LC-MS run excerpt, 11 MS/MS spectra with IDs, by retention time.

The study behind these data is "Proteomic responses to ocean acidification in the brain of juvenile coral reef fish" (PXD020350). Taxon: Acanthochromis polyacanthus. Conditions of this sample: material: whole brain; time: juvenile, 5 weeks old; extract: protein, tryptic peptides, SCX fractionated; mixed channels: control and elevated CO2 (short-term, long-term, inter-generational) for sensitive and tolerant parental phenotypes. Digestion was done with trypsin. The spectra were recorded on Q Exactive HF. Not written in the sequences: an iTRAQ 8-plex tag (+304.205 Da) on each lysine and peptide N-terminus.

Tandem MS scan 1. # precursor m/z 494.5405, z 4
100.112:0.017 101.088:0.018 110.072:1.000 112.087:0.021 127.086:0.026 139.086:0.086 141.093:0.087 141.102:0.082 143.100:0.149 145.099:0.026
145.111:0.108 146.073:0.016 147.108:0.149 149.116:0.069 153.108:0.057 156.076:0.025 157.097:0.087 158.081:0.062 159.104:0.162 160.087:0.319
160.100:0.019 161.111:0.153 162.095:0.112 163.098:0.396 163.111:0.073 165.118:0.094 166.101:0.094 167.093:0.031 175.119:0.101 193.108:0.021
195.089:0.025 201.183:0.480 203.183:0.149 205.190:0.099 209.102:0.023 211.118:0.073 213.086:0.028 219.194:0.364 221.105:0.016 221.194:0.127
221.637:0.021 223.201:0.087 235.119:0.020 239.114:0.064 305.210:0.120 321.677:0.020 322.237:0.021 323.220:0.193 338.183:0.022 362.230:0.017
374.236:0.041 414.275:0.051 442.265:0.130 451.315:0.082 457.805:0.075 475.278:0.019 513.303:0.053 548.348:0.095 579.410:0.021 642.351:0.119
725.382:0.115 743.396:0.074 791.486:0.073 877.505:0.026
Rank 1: HAETHPDKK
Probability correct: 0.99
Runners-up: nothing close
Mods: only the fixed ones
Calculated monoisotopic mass: 1974.1415 Da
Mass error: -4.3 ppm
Matched intensity: 28%
Order not fixed by the main ion series: P6-K8
Peaks accounted for: 110.072 (imm. H), 442.265 (b1), 305.210 (tag ion), 642.351 (b3), 725.382 (b4-H2O), 548.348 (y4^2), 451.315 (y1), 743.396 (b4), 513.303 (b2), 414.275 (a1), 221.637 (b1^2), 321.677 (b3^2)

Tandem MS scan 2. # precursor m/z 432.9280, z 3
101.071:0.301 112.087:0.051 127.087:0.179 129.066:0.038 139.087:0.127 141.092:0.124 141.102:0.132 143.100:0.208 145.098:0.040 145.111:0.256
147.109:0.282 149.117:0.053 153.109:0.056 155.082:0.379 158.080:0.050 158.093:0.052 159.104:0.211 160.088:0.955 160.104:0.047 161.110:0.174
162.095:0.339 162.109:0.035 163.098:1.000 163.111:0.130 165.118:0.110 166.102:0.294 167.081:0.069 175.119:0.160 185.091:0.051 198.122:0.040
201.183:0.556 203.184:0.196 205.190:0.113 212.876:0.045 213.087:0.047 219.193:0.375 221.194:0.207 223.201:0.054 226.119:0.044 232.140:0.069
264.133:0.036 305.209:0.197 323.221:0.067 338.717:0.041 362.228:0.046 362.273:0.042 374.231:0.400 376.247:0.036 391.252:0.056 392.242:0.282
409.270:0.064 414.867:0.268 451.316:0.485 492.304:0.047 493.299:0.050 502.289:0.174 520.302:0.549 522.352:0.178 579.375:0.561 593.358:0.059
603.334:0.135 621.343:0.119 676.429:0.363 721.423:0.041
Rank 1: SQTPGAK
Probability correct: 0.99
Runners-up: nothing close
Mods: only the fixed ones
Calculated monoisotopic mass: 1295.7659 Da
Mass error: -2.9 ppm
Matched intensity: 30%
Order not fixed by the main ion series: none
Peaks accounted for: 579.375 (y3), 520.302 (b2), 451.316 (y1), 676.429 (y4), 101.071 (imm. Q), 392.242 (b1), 305.209 (tag ion), 522.352 (y2), 502.289 (b2-H2O), 603.334 (b3-H2O), 621.343 (b3), 593.358 (a3), 492.304 (a2), 226.119 (internal PGA), 338.717 (y4^2)

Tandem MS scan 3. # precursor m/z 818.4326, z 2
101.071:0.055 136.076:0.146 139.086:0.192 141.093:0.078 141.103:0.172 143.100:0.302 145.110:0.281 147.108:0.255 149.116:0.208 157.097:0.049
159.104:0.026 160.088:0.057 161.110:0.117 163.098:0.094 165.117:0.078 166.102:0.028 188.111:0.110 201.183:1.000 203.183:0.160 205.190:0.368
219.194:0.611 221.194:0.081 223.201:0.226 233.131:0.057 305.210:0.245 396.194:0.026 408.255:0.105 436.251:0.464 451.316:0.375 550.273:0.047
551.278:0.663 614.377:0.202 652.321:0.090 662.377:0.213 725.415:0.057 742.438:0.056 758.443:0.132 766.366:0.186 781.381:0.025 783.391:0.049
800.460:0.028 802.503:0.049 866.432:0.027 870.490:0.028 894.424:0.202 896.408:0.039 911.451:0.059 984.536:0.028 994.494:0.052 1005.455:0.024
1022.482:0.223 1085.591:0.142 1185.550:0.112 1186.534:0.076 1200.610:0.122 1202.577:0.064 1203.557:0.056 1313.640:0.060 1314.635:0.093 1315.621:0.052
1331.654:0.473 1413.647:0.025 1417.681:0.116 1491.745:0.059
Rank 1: MDTNQQYK
Probability correct: 0.99
Runners-up: nothing close
Mods: only the fixed ones
Calculated monoisotopic mass: 1634.8548 Da
Mass error: -2.5 ppm
Matched intensity: 36%
Order not fixed by the main ion series: none
Peaks accounted for: 551.278 (b2), 436.251 (b1), 451.316 (y1), 305.210 (tag ion), 1022.482 (b6), 614.377 (y2), 894.424 (b5), 766.366 (b4), 136.076 (imm. Y), 1085.591 (y6), 1200.610 (y7), 1185.550 (b7), 408.255 (a1), 652.321 (b3), 725.415 (y3-NH3), 742.438 (y3), 101.071 (imm. Q), 994.494 (a6), 984.536 (y5), 870.490 (y4), 866.432 (a5), 1005.455 (b6-NH3)

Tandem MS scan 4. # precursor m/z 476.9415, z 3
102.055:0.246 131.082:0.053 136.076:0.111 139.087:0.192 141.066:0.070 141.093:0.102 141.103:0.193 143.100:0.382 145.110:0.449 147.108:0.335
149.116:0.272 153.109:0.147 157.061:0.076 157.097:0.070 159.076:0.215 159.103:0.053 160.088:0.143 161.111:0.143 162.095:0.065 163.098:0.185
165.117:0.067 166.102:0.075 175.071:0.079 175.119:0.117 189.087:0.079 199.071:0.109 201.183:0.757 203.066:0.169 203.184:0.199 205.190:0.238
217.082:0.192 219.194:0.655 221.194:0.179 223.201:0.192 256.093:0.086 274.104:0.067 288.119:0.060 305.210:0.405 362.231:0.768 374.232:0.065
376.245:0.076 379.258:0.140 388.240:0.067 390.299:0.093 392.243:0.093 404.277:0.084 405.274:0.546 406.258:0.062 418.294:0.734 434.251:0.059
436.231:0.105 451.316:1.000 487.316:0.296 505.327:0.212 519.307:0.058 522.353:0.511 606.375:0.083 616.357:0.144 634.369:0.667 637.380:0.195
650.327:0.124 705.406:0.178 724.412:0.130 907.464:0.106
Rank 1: ISEASDAK
Probability correct: 0.99
Runners-up: nothing close
Mods: only the fixed ones
Calculated monoisotopic mass: 1427.8081 Da
Mass error: -3.8 ppm
Matched intensity: 38%
Order not fixed by the main ion series: none
Peaks accounted for: 451.316 (y1), 418.294 (b1), 634.369 (b3), 522.353 (y2), 305.210 (tag ion), 487.316 (b2-H2O), 102.055 (imm. E), 505.327 (b2), 637.380 (y3), 705.406 (b4), 616.357 (b3-H2O), 724.412 (y4), 907.464 (b6), 390.299 (a1), 256.093 (internal ASD-H2O), 606.375 (a3), 274.104 (internal ASD), 288.119 (internal SEA)

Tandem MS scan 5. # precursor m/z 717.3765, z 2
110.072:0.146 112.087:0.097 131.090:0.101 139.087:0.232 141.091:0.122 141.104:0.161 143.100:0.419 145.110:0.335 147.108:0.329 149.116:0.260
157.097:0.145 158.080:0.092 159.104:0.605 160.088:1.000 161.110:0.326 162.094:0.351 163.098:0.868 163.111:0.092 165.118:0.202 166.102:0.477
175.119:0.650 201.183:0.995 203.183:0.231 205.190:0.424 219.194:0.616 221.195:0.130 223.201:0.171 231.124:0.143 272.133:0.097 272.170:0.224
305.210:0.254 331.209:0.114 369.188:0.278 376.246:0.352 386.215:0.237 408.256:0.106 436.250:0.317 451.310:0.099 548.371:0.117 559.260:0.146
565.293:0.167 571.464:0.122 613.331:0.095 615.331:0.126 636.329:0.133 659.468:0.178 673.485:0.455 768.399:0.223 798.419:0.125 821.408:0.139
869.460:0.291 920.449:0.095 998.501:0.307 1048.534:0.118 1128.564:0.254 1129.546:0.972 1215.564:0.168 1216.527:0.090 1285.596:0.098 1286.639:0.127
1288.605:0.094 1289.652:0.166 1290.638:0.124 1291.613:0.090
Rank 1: MEAANVQPNR
Probability correct: 0.99
Runners-up: nothing close
Mods: only the fixed ones
Calculated monoisotopic mass: 1432.7400 Da
Mass error: -1.0 ppm
Matched intensity: 22%
Order not fixed by the main ion series: A4-N5, V6-Q7, P8-N9
Peaks accounted for: 175.119 (y1), 436.250 (b1), 998.501 (y9), 869.460 (y8), 369.188 (y3-NH3), 1128.564 (b8-NH3), 305.210 (tag ion), 386.215 (y3), 565.293 (b2), 821.408 (b5), 636.329 (b3), 798.419 (y7), 1048.534 (b7), 408.256 (a1), 112.087 (imm. R-NH3), 272.133 (y2-NH3), 613.331 (y5)

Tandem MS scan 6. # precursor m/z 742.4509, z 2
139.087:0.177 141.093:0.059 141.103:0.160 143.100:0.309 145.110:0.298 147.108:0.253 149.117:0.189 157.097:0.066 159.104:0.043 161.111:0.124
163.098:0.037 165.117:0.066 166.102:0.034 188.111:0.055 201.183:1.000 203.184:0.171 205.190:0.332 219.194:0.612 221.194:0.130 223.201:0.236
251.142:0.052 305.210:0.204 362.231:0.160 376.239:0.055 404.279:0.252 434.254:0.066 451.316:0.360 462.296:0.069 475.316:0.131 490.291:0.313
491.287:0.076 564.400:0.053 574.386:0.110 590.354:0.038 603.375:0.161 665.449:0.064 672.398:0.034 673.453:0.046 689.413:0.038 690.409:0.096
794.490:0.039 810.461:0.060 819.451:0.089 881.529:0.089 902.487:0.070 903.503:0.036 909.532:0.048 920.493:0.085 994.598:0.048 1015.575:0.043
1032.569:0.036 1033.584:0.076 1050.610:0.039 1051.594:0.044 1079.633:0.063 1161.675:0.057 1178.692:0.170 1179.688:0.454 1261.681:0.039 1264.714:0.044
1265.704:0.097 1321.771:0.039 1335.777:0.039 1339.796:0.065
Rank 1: GQISETLK
Probability correct: 0.99
Runners-up: nothing close
Mods: only the fixed ones
Calculated monoisotopic mass: 1482.8867 Da
Mass error: +0.4 ppm
Matched intensity: 24%
Order not fixed by the main ion series: none
Peaks accounted for: 451.316 (y1), 490.291 (b2), 305.210 (tag ion), 603.375 (b3), 362.231 (b1), 690.409 (b4), 819.451 (b5), 881.529 (y5), 920.493 (b6), 1033.584 (b7), 902.487 (b6-H2O), 462.296 (a2), 665.449 (y3), 564.400 (y2), 994.598 (y6), 1015.575 (b7-H2O), 794.490 (y4), 672.398 (b4-H2O)
Further peaks fit a co-eluting peptide: VAVVTGSNK/2 at m/z 741.96, with 475.316 (b2), 574.386 (b3), 673.453 (b4), 810.461 (y5), 909.532 (y6), 1079.633 (y8)

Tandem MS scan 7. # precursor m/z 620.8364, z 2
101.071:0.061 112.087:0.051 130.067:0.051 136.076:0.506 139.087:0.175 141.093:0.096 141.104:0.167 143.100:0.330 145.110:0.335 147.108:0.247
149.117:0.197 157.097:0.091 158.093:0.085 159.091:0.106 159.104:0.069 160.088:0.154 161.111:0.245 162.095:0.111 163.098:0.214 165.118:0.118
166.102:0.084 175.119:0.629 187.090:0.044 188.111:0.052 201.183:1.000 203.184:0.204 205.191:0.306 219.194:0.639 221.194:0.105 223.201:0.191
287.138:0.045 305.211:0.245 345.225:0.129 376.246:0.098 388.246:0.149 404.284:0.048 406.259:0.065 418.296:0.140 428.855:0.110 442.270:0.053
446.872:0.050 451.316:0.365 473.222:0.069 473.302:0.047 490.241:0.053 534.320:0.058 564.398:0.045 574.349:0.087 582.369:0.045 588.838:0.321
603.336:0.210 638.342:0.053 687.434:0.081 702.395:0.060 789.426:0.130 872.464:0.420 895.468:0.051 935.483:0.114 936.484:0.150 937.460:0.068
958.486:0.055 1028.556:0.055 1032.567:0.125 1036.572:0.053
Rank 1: M[Oxidation]SVIWER
Probability correct: 0.90
Runners-up: nothing close
Mods: oxidation on M1
Calculated monoisotopic mass: 1239.6588 Da
Mass error: -0.5 ppm
Matched intensity: 18%
Order not fixed by the main ion series: V3-I4, W5-E6
Peaks accounted for: 175.119 (y1), 588.838 (precursor-CH4SO^2), 305.211 (tag ion), 789.426 (y6), 159.091 (imm. W), 574.349 (b3-CH4SO), 158.093 (y1-NH3), 687.434 (b4-CH4SO), 702.395 (y5), 490.241 (y3), 112.087 (imm. R-NH3), 287.138 (y2-NH3)

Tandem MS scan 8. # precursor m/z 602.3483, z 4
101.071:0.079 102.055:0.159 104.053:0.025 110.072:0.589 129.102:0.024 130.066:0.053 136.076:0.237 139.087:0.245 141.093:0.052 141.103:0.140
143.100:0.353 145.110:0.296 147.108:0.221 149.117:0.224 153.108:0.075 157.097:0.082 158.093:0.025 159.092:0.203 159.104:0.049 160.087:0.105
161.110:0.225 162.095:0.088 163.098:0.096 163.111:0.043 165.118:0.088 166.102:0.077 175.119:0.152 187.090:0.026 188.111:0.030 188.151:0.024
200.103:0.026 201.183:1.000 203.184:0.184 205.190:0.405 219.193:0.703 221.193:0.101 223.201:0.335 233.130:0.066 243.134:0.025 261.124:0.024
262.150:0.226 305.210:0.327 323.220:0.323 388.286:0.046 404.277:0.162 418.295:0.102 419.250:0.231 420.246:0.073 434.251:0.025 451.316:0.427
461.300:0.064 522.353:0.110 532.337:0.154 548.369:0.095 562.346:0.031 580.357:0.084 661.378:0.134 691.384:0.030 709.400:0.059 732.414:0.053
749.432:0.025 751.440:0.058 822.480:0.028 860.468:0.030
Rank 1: NLEAQYKELEEK
Probability correct: 0.99
Runners-up: nothing close
Mods: only the fixed ones
Calculated monoisotopic mass: 2405.3570 Da
Mass error: +2.9 ppm
Matched intensity: 21%
Order not fixed by the main ion series: Y6-E8
Peaks accounted for: 451.316 (y1), 305.210 (tag ion), 136.076 (imm. Y), 419.250 (b1), 102.055 (imm. E), 532.337 (b2), 661.378 (b3), 580.357 (y2), 101.071 (imm. Q), 709.400 (y3), 732.414 (b4), 562.346 (y2-H2O), 860.468 (b5), 691.384 (y3-H2O), 822.480 (y4)

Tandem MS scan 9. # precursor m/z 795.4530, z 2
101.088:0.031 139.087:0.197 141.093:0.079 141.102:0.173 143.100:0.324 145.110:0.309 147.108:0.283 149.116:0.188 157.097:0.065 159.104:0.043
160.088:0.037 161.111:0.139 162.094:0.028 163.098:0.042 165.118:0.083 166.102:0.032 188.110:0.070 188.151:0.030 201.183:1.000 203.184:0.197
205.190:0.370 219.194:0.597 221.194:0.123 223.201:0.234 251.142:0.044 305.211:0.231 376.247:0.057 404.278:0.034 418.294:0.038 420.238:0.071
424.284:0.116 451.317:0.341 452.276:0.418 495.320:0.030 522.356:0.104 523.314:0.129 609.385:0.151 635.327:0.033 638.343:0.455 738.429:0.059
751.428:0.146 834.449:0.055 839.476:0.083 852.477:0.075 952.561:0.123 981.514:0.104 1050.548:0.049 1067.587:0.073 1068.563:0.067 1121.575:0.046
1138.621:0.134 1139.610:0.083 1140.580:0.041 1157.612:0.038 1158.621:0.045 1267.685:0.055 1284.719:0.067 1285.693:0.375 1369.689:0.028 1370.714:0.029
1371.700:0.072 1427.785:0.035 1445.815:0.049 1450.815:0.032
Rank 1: FADLTESAK
Probability correct: 0.99
Runners-up: nothing close
Mods: only the fixed ones
Calculated monoisotopic mass: 1588.8922 Da
Mass error: -0.5 ppm
Matched intensity: 33%
Order not fixed by the main ion series: none
Peaks accounted for: 638.343 (b3), 452.276 (b1), 451.317 (y1), 305.211 (tag ion), 609.385 (y3), 751.428 (b4), 1138.621 (y8), 523.314 (b2), 952.561 (y6), 424.284 (a1), 981.514 (b6), 522.356 (y2), 839.476 (y5), 852.477 (b5), 1067.587 (y7), 420.238 (y5^2), 738.429 (y4), 1050.548 (b7-H2O), 1121.575 (b8-H2O), 495.320 (a2)

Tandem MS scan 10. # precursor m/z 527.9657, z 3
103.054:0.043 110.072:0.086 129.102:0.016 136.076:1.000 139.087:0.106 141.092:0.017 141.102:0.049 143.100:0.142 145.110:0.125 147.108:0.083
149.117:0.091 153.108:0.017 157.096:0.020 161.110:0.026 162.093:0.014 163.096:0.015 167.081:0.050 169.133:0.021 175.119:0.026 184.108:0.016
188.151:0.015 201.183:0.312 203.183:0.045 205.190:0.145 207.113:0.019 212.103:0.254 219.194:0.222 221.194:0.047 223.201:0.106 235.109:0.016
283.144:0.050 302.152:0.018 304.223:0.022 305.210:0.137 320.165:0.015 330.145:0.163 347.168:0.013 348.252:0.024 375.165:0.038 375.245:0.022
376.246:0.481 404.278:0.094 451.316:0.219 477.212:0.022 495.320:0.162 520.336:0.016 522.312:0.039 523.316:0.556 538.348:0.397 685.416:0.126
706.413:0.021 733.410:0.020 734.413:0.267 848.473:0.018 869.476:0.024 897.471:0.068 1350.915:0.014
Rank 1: AFPNYFSK
Probability correct: 0.99
Runners-up: nothing close
Mods: only the fixed ones
Calculated monoisotopic mass: 1580.8812 Da
Mass error: -3.8 ppm
Matched intensity: 62%
Order not fixed by the main ion series: P3-N4
Peaks accounted for: 136.076 (imm. Y), 523.316 (b2), 376.246 (b1), 538.348 (y2), 734.413 (b4), 212.103 (internal PN), 451.316 (y1), 495.320 (a2), 305.210 (tag ion), 685.416 (y3), 897.471 (b5), 375.165 (internal PNY), 869.476 (a5), 348.252 (a1), 706.413 (a4), 207.113 (internal FS-CO), 848.473 (y4), 520.336 (y2-H2O), 184.108 (internal PN-CO), 235.109 (internal FS)

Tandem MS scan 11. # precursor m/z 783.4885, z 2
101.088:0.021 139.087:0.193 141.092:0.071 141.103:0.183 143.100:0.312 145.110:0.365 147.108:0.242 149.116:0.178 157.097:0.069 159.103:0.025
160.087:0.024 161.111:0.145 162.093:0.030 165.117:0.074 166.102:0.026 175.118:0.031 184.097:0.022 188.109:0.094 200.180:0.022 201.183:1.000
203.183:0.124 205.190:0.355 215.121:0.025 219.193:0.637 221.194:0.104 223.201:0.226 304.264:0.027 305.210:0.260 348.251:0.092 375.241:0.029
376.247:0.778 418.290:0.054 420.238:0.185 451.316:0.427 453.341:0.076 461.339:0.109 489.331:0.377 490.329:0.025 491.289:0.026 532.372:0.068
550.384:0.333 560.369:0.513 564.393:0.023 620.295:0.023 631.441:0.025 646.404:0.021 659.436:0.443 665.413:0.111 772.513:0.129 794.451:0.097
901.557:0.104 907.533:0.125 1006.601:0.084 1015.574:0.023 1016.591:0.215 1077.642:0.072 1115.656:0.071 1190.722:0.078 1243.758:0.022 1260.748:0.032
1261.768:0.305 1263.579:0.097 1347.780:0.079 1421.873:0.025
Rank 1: ALAVLEDVK
Probability correct: 0.99
Runners-up: nothing close
Mods: only the fixed ones
Calculated monoisotopic mass: 1564.9650 Da
Mass error: -1.6 ppm
Matched intensity: 44%
Order not fixed by the main ion series: none
Peaks accounted for: 376.247 (b1), 560.369 (b3), 659.436 (b4), 451.316 (y1), 489.331 (b2), 550.384 (y2), 305.210 (tag ion), 1016.591 (b7), 772.513 (b5), 907.533 (y5), 665.413 (y3), 461.339 (a2), 901.557 (b6), 794.451 (y4), 348.251 (a1), 1006.601 (y6), 1190.722 (y8), 1077.642 (y7), 1115.656 (b8), 532.372 (a3), 631.441 (a4)